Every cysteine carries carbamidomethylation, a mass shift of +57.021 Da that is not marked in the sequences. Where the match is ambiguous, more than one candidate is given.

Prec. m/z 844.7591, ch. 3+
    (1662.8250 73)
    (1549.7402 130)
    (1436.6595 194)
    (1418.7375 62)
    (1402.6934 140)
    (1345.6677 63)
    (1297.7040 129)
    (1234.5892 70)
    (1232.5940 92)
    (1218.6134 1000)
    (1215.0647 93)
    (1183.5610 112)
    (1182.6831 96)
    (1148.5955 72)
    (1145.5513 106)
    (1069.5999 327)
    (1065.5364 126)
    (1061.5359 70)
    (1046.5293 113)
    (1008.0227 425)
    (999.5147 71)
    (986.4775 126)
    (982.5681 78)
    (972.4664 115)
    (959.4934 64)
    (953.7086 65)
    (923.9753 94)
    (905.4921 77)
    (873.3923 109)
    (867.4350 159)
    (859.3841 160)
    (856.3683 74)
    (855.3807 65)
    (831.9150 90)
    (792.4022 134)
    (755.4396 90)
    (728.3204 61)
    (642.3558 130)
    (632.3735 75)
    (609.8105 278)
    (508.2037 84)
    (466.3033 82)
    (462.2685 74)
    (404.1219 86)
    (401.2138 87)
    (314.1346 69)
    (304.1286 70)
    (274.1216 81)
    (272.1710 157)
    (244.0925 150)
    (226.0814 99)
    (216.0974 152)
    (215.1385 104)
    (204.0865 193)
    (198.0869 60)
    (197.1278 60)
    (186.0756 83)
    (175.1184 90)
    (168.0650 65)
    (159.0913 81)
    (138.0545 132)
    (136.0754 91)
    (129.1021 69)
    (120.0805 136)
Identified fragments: 175.12 y(1), 462.27 y(4), 632.37 y(6), 792.40 y(7), 905.49 y(8), 1218.61 y(11), 609.81 y(11)++, 1418.74 y(13), 873.39 b(8), 986.48 b(9), 855.38 b(8)-H2O, 856.37 b(8)-NH3, 1183.56 b(11)-H2O, 314.13 PSE internal
Suggested sequence: QLDVSSNELQSLPSELCGLSSLR
Reliability: 90%
Formula: C105H178N30O40S; Theoretical neutral mass: 2531.2537 Da; Error: +0.7 ppm; Backbone bonds with an ion: 9 of 22; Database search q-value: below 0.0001; Protein match: Leucine-rich repeat and calponin homology domain-containing protein 4 (LRCH4, O75427); Observed mass: 2531.255 Da; Order not fixed by the main ion series: Q1-E8, S11-L12, P13-E15, G18-L19, S20-L22

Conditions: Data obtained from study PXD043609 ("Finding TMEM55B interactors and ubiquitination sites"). The sample analysed here came from Homo sapiens. Recorded for this sample: strain: U2OS; material: cells; genotype: overexpression of TMEM55B-GFP; extract: GFP immunoprecipitation, gel bands. Proteolytic enzyme: trypsin. The measurements used Orbitrap Fusion Lumos as the mass spectrometer and HCD for fragmentation.